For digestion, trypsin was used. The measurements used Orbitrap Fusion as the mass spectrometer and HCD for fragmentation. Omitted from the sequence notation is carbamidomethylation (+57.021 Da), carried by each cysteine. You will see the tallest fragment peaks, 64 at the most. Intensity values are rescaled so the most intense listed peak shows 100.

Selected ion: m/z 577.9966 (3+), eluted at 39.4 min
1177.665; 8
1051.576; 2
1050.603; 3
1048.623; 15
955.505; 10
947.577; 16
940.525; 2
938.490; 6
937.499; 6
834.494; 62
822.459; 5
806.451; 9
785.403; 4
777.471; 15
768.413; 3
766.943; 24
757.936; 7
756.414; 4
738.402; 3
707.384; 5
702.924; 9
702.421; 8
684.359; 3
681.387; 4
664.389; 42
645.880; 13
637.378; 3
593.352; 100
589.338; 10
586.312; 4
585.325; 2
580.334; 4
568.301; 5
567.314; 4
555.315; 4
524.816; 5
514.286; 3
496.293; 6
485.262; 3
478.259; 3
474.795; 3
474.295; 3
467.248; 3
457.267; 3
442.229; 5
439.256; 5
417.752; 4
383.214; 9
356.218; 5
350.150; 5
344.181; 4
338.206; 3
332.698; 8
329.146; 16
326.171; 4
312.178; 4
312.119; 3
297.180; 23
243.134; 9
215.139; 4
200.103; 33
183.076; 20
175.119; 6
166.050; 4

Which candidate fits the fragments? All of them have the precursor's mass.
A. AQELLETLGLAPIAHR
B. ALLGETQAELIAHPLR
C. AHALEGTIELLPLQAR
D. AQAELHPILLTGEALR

(A)
Count the b and y ions that match: 27 for A, 4 for B, 1 for C and 3 for D.

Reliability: 0.99
Fragment ions: 175.119 = y1, 183.076 = b2-NH3, 200.103 = b2, 215.139 = TL internal, 243.134 = EL internal, 297.180 = y5++, 312.119 = b3-NH3, 312.178 = y2, 326.171 = LET-H2O internal, 329.146 = b3, 332.698 = y6++, 338.206 = ELL-H2O internal, 344.181 = LET internal, 356.218 = ELL internal, 383.214 = y3, 417.752 = y8++, 442.229 = b4, 457.267 = LLET internal, 474.295 = y9++, 474.795 = y9++ isotope, 485.262 = ELLE internal, 496.293 = y4, 524.816 = y10++, 555.315 = b5, 580.334 = y11-H2O++, 589.338 = y11++, 593.352 = y5, 645.880 = y12++, 664.389 = y6, 684.359 = b6, 702.421 = y13++, 702.924 = y13++ isotope, 757.936 = y14-H2O++, 766.943 = y14++, 777.471 = y7, 785.403 = b7, 822.459 = y15-NH3++, 834.494 = y8, 937.499 = b9-H2O, 938.490 = b9-NH3, 947.577 = y9, 955.505 = b9, 1048.623 = y10, 1051.576 = b10-NH3, 1177.665 = y11